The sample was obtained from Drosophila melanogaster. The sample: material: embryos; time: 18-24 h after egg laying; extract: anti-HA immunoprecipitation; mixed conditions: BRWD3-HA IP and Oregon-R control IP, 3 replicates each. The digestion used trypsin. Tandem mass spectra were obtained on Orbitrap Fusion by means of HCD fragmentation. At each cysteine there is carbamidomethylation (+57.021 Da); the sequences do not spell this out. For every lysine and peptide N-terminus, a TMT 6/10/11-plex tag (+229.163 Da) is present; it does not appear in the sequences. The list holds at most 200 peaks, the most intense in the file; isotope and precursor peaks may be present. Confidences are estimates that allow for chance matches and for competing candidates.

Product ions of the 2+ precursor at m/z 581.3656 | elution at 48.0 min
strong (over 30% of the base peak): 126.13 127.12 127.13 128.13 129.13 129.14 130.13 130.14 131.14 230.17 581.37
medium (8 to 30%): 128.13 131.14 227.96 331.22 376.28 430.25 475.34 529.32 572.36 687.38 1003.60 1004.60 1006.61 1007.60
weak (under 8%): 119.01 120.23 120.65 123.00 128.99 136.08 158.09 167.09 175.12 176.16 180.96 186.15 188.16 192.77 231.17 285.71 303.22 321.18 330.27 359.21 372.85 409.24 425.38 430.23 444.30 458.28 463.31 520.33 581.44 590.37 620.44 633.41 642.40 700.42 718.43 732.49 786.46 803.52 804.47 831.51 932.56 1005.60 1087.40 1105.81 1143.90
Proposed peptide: EAVLGSK
Confidence: firm
Modified residues: only the fixed ones
Theoretical neutral mass: 1160.7171 Da
Mass error: -0.4 ppm
Cleavages seen: 6 of 6
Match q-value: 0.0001
Source protein: rRNA biogenesis protein RRP36 (Dmel\CG8461, Q9VFJ1)
Residues: 51-57
Precursor neutral mass: 1160.717 Da
Peak labels: 126.13 (tag reporter), 127.12 (tag reporter), 127.13 (tag reporter), 128.13 (tag reporter), 128.13 (tag reporter), 129.13 (tag reporter), 129.14 (tag reporter), 130.13 (tag reporter), 130.14 (tag reporter), 131.14 (tag reporter), 131.14 (tag reporter), 230.17 (cleaved tag), 231.17 (cleaved tag 13C), 331.22 (a_1), 359.21 (b_1), 376.28 (y_1), 430.25 (b_2), 463.31 (y_2), 520.33 (y_3), 529.32 (b_3), 572.36 (precursor-H2O 2+), 581.37 (precursor 2+), 633.41 (y_4), 642.40 (b_4), 732.49 (y_5), 786.46 (b_6), 803.52 (y_6)